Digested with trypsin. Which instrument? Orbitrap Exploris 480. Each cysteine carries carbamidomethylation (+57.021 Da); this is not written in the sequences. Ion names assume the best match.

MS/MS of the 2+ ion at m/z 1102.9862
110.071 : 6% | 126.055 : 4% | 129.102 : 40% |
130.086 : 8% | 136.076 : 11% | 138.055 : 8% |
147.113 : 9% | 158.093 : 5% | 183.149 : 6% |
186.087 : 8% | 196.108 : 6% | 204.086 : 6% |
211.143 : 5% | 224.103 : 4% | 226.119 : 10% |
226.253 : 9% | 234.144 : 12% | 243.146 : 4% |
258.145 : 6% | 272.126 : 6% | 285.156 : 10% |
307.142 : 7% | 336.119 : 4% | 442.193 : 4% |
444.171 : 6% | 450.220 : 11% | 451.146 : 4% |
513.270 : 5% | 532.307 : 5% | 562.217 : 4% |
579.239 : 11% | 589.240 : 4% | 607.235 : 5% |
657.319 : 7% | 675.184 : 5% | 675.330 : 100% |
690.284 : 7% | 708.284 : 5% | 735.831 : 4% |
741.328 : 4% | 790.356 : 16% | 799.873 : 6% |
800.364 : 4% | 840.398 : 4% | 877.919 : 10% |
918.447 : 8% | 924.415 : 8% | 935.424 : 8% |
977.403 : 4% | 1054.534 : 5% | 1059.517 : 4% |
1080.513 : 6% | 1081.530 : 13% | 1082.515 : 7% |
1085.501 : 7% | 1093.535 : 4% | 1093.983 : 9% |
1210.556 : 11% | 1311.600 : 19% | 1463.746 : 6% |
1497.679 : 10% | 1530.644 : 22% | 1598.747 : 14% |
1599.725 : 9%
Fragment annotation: 147.11 is y1 +K, 234.14 is y2 +S, 450.22 is y4 +SE, 675.33 is y7 +PGA, 790.36 is y8 +D, 918.45 is y9 +K, 1081.53 is y10 +Y, 1210.56 is y11 +E, 1311.60 is y12 +T, 1497.68 is y13 +W, 1598.75 is y14 +T, 799.87 is y14^2, 877.92 is y16^2 +GV, 935.42 is y17^2 +D, 336.12 is b3 +YGD, 451.15 is b4 +D, 607.24 is b6 +GV, 708.28 is b7 +T, 1530.64 is b13, 129.10 is y1-18, 130.09 is y1-17, 657.32 is y7-18, 840.40 is y15-18^2, 977.40 is b9-18, 579.24 is a6, 1093.98 is precursor-18^2, 226.12 is internal PGA, 258.15 is internal GVT, 272.13 is internal DGV, 442.19 is internal PGASE, 136.08 is immonium Y
Peptide: YGDDGVTWTEYKDPGASESK
ID confidence: confident, 99%
Calculated monoisotopic mass: 2203.9546 Da
Precursor mass error: +1.5 ppm
Intensity explained: 68%
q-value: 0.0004
Specificity: one end was not made by the enzyme